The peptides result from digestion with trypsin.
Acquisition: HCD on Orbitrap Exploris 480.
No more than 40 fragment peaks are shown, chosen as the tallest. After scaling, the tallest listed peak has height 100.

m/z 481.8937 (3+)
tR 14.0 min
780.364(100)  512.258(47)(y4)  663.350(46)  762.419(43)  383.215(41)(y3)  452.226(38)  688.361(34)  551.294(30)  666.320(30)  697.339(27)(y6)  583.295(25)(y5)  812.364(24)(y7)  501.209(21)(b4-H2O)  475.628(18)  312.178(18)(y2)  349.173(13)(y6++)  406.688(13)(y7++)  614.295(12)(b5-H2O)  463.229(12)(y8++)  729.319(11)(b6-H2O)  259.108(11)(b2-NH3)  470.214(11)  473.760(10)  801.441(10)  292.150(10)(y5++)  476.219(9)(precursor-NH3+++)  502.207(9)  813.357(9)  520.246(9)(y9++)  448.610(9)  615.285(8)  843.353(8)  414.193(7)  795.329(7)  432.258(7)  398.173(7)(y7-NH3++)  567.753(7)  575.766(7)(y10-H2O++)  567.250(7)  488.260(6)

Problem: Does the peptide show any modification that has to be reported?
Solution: Modifications to report: none.

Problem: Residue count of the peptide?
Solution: The peptide is 12 residues long.

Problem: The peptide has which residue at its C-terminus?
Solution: That is arginine (R).

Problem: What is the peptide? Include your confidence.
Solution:
1. QFENLDNAEAHR, 99%
Probably mixed in: ALNDVYNR, 2+, precursor 482.75. Ions: 452.226 -> y3 | 551.294 -> y4 | 666.320 -> y5 | 780.364 -> y6